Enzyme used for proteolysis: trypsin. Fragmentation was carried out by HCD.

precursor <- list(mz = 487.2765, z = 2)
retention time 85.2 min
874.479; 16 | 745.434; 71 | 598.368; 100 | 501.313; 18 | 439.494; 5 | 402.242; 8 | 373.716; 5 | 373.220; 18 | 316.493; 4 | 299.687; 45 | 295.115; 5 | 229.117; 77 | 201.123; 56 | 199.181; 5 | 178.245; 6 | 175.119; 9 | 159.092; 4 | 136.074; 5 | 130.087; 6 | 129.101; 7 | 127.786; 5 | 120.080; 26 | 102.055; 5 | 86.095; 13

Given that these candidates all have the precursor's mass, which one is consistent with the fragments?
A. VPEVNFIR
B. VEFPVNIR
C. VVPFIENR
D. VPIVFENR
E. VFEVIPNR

B, VEFPVNIR. How many b and y ions match? 2 for A, 9 for B, 2 for C, 2 for D and 4 for E.

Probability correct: 0.99
Assigned peaks:
imm L/I	86.10
imm E	102.06
imm F	120.08
y1	175.12
a2	201.12
b2	229.12
y5++	299.69
y6++	373.22
y3	402.24
y4	501.31
y5	598.37
y6	745.43
y7	874.48